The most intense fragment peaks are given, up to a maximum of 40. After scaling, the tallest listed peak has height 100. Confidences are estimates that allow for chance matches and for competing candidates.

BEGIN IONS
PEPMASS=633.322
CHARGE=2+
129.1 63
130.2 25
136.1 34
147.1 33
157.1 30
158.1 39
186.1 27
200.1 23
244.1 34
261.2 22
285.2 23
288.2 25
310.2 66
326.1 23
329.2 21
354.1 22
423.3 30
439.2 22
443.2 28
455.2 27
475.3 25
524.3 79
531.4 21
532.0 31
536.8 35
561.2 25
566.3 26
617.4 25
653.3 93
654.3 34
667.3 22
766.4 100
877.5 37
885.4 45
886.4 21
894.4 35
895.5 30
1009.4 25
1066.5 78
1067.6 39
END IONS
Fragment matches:
129.1	b2
136.1	Imm-Y
147.1	y1
200.1	b3
310.2	y2
354.1	b5-H2O
423.3	y3
524.3	y4
653.3	y5
654.3	y5 isotope
766.4	y6
894.4	y7
1009.4	y8
1066.5	y9
1067.6	y9 isotope
Suggested sequence: AGAGDQIETIYK (99%)
Molecular formula: C55H88N14O20; Share of listed intensity explained: 52%; Bond coverage: 10 of 11; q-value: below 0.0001; Precursor neutral mass: 1264.629 Da; Stretches of unproven order: A1-G2

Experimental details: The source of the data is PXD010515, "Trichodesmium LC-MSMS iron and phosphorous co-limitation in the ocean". The sample was sourced from Trichodesmium erythraeum IMS101. Conditions of this sample: strain: IMS101. Protease used: trypsin. The instrument used was Orbitrap Fusion. Fragment tolerance: 0.5 m/z.